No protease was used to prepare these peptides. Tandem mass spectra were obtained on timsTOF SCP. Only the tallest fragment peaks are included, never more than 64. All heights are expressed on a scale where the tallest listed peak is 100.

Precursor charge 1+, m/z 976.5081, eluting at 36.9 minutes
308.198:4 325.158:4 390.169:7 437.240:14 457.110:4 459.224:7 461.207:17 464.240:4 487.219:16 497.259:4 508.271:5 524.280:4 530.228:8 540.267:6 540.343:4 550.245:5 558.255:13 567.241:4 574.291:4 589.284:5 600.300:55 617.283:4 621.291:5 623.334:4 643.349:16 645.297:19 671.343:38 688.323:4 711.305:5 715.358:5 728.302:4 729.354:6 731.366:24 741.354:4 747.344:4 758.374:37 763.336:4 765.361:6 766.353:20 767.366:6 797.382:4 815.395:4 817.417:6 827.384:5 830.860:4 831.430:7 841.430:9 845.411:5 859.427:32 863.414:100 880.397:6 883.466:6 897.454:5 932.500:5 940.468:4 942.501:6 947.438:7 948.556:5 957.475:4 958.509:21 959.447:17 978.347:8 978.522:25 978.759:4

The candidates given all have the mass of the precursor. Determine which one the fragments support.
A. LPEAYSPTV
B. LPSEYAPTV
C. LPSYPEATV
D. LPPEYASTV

Answer: D
Matched b and y ion counts: 5 for A, 4 for B, 4 for C and 9 for D.

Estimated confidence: near certain
Fragment annotation: 308.198 [b3] | 390.169 [int(PEY)] | 437.240 [b4] | 461.207 [int(PEYA)] | 487.219 [int(PPEY)] | 540.267 [y5] | 558.255 [int(PPEYA)] | 600.300 [b5] | 643.349 [a6] | 645.297 [int(PPEYAS)] | 671.343 [b6] | 758.374 [b7] | 766.353 [y7] | 767.366 [y7+i] | 831.430 [a8] | 845.411 [y8-18] | 859.427 [b8] | 863.414 [y8]